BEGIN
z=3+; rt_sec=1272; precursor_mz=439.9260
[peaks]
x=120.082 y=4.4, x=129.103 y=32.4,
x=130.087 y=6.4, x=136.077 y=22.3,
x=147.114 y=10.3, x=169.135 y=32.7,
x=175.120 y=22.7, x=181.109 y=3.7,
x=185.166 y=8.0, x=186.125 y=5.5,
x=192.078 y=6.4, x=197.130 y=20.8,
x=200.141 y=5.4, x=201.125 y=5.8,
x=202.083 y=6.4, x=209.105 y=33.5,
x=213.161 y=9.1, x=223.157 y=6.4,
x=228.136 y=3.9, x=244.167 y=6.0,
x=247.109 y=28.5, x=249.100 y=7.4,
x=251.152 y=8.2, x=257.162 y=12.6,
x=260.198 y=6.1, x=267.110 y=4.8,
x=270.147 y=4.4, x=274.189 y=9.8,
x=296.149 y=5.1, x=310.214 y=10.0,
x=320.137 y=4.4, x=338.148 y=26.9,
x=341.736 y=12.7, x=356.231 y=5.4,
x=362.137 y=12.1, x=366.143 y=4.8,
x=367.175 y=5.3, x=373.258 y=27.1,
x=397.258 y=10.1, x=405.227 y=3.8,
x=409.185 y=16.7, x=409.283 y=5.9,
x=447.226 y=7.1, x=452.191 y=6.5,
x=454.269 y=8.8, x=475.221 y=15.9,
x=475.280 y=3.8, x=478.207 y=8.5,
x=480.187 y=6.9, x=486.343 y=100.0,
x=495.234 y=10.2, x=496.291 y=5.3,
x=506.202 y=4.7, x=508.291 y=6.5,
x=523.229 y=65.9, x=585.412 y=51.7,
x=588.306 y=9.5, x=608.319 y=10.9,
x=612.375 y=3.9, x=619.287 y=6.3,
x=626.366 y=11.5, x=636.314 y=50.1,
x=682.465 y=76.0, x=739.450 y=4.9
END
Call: AHEANIPVIVVR (prob. 0.99)
PTMs: none | Chemical formula: C59H100N18O16 | Monoisotopic mass: 1316.7565 Da | Matched intensity: 69% | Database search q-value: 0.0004
Matched peaks: {"175.120": "y(1)", "274.189": "y(2)", "373.258": "y(3)", "486.343": "y(4)", "585.412": "y(5)", "682.465": "y(6)", "341.736": "y(6)++", "209.105": "b(2)", "338.148": "b(3)", "409.185": "b(4)", "523.229": "b(5)", "636.314": "b(6)", "257.162": "y(2)-NH3", "356.231": "y(3)-NH3", "320.137": "b(3)-H2O", "506.202": "b(5)-NH3", "619.287": "b(6)-NH3", "181.109": "a(2)", "495.234": "a(5)", "608.319": "a(6)", "169.135": "internal PV-CO", "185.166": "internal VI-CO", "197.130": "internal PV", "200.141": "internal NI-CO", "213.161": "internal VI", "228.136": "internal NI", "249.100": "internal HE-H2O", "267.110": "internal HE", "310.214": "internal IPV", "409.283": "internal PVIV", "452.191": "internal HEAN"}

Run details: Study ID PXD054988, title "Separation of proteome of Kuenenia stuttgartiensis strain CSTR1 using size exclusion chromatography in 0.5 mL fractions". The material is from Candidatus Kuenenia stuttgartensis. Digestion protease: trypsin. MS2 spectra: HCD, acquired on Orbitrap Fusion.